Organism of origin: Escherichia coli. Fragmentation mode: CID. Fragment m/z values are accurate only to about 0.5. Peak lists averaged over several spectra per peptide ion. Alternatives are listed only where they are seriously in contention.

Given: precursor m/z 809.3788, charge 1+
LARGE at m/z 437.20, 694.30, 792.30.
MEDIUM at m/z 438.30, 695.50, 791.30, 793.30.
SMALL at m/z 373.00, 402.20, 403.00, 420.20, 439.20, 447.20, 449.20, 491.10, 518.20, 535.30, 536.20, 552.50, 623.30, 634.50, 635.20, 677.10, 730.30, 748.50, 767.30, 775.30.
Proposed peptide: DAADYVR, very high
Chemical formula: C34H52N10O13 | Theoretical neutral mass: 808.3715 Da | Residues the ladder does not order: A2-D4
Fragment ions: 437.20 = y3, 694.30 = y6, 536.20 = b5, 635.20 = b6, 791.30 = precursor-H2O, 792.30 = precursor-NH3, 438.30 = y3 13C